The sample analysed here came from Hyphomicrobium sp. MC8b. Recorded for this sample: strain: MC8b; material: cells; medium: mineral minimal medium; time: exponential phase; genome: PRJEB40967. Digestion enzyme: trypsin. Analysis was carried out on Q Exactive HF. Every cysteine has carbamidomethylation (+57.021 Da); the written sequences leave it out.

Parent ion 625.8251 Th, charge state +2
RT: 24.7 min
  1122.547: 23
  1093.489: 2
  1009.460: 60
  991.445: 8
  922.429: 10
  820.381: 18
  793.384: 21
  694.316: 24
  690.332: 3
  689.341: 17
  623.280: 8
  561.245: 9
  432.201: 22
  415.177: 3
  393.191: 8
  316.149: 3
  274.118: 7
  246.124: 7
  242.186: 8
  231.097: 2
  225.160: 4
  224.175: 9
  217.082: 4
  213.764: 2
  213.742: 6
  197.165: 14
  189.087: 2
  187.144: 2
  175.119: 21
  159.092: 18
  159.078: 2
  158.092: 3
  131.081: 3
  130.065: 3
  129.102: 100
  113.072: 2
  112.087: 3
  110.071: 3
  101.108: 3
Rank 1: KLSEVASE[+14.0157]MSR
Probability: 0.90
Elemental formula: C51H91N15O19S | Theoretical neutral mass: 1249.6336 Da | Error: +1.6 ppm | Matched intensity: 48% | Bond coverage: 8 of 10 | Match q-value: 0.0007 | Protein: Replicative DNA helicase (SAMN04488557_3983, A0A1I7NWA2)
Fragment ions: {"101.108": "a1", "112.087": "immonium R-17", "158.092": "y1-17", "175.119": "y1", "189.087": "internal-SE-28", "217.082": "internal-SE", "224.175": "b2-18", "225.160": "b2-17", "231.097": "internal-SE[+14.0157]", "242.186": "b2", "316.149": "internal-SEV", "393.191": "y3", "623.280": "y5", "694.316": "y6", "793.384": "y7", "922.429": "y8", "991.445": "y9-18", "1009.460": "y9", "1122.547": "y10"}